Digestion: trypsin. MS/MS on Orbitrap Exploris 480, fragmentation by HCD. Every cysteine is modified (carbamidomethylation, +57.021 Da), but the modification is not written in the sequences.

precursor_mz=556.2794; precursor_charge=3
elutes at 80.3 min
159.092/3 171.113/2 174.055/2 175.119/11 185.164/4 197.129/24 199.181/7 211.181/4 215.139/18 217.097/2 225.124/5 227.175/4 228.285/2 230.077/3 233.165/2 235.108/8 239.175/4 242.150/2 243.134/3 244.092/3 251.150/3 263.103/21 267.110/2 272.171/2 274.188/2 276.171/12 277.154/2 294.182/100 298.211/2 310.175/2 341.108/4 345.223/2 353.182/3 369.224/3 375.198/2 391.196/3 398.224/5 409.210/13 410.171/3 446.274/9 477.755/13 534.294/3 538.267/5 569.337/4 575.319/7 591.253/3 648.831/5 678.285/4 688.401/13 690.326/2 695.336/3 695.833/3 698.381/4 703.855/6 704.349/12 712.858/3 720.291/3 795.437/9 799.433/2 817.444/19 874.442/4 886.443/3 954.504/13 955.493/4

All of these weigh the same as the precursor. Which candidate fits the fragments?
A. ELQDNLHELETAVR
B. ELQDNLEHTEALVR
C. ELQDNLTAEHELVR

Candidate A, ELQDNLHELETAVR. b and y ions matched to peaks: 13 for A, 10 for B and 8 for C.

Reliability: 0.90
Interpreted peaks: 175.119 = y1, 215.139 = a2, 225.124 = b2-H2O, 243.134 = b2, 274.188 = y2, 345.223 = y3, 353.182 = b3-H2O, 446.274 = y4, 477.755 = y8++, 534.294 = y9++, 575.319 = y5, 648.831 = y11++, 688.401 = y6, 695.336 = b6-H2O, 703.855 = y12-H2O++, 704.349 = y12-NH3++, 712.858 = y12++, 799.433 = y7-H2O, 817.444 = y7, 954.504 = y8